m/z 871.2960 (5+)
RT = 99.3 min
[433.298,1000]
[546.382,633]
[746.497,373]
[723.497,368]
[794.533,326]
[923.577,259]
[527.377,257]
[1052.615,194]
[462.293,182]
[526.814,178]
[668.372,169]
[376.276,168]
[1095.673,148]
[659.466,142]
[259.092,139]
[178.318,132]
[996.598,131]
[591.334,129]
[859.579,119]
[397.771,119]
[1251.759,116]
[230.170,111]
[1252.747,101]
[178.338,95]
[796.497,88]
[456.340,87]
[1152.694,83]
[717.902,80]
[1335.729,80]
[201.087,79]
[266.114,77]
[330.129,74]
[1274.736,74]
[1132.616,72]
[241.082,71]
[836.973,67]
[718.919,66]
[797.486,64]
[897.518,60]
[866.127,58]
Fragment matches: 201.087: internal-AE, 230.170: whole tag, 241.082: internal-EE-H2O, 259.092: internal-EE, 330.129: internal-AEE, 376.276: y1, 433.298: y2, 456.340: b2, 527.377: b3, 546.382: y3, 659.466: y4, 723.497: b5, 746.497: y5, 794.533: b6, 859.579: y6, 923.577: b7, 1052.615: b8, 1335.729: b11-H2O
Peptide candidates:
- [TMT6plex]-LIAPVAEEEATVPNNK[TMT6plex]ITVVGVGQVGM[Oxidation]AC[Carbamidomethyl]AISILGK[TMT6plex], probability 0.90
Modifications: a TMT 6/10/11-plex tag on the N-terminus, a TMT 6/10/11-plex tag on K16, oxidation on M27, carbamidomethylation on C29 and a TMT 6/10/11-plex tag on K36
Molecular formula: C184[13C]12H334N45[15N]3O57S2
Theoretical neutral mass: 4351.4468 Da
Mass error: -0.7 ppm
Explained intensity: 66%
Bond coverage: 12 of 35
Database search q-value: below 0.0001
Species: Homo sapiens

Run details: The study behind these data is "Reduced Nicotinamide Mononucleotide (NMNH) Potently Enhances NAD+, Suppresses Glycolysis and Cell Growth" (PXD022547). Organism of origin: Homo sapiens. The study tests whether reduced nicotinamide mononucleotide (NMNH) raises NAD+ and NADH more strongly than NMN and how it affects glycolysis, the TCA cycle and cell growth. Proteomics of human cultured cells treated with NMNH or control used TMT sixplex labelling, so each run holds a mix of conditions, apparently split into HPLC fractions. Protein digestion was performed with trypsin. Recorded with HCD fragmentation (instrument: Orbitrap Fusion Lumos).